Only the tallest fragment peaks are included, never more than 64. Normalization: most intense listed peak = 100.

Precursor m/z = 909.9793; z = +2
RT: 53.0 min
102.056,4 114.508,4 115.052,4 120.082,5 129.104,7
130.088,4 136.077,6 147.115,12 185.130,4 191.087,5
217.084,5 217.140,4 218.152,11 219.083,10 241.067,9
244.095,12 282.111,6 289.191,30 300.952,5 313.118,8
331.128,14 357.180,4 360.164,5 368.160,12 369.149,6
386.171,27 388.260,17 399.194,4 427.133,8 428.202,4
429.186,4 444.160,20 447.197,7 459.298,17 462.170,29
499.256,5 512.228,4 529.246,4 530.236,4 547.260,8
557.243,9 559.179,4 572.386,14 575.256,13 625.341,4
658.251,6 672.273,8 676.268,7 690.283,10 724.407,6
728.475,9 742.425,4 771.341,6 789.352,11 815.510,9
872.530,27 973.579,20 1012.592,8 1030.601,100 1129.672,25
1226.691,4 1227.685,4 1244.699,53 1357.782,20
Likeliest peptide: GGESMIDVGTGSGVLAVAAK (99%)
Modified residues: none | Molecular formula: C76H131N21O28S | Calculated mass: 1817.9193 Da | Backbone bonds with an ion: 17 of 19 | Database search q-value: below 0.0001 | Measured neutral mass: 1817.944 Da | Residues the ladder does not order: G13-V14
Annotation:
102.056,4 [imm. E] 114.508,4 [?] 115.052,4 [b2] 120.082,5 [?] 129.104,7 [y1-H2O]
130.088,4 [y1-NH3] 136.077,6 [?] 147.115,12 [y1] 185.130,4 [int(LA)] 191.087,5 [int(SM-CO)]
217.084,5 [int(ES)] 217.140,4 [?] 218.152,11 [y2] 219.083,10 [int(SM)] 241.067,9 [?]
244.095,12 [b3] 282.111,6 [?] 289.191,30 [y3] 300.952,5 [?] 313.118,8 [b4-H2O]
331.128,14 [b4] 357.180,4 [?] 360.164,5 [int(MID)] 368.160,12 [?] 369.149,6 [?]
386.171,27 [?] 388.260,17 [y4] 399.194,4 [?] 427.133,8 [?] 428.202,4 [?]
429.186,4 [?] 444.160,20 [b5-H2O] 447.197,7 [int(SMID)] 459.298,17 [y5] 462.170,29 [b5]
499.256,5 [?] 512.228,4 [?] 529.246,4 [?] 530.236,4 [?] 547.260,8 [a6]
557.243,9 [b6-H2O] 559.179,4 [?] 572.386,14 [y6] 575.256,13 [b6] 625.341,4 [?]
658.251,6 [?] 672.273,8 [b7-H2O] 676.268,7 [?] 690.283,10 [b7] 724.407,6 [?]
728.475,9 [y8] 742.425,4 [?] 771.341,6 [b8-H2O] 789.352,11 [b8] 815.510,9 [y9]
872.530,27 [y10] 973.579,20 [y11] 1012.592,8 [y12-H2O] 1030.601,100 [y12] 1129.672,25 [y13]
1226.691,4 [y14-H2O] 1227.685,4 [y14-H2O isotope] 1244.699,53 [y14] 1357.782,20 [y15]

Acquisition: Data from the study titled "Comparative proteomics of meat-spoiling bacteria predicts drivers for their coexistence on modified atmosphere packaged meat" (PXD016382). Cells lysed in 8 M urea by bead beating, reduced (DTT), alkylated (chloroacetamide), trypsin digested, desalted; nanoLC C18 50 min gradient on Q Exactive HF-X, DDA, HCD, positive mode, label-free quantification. Sample details: material: bacterial cells; medium: meat simulation medium; time: exponential growth phase. Digestion: trypsin. Run on Q Exactive HF-X, fragmented with HCD.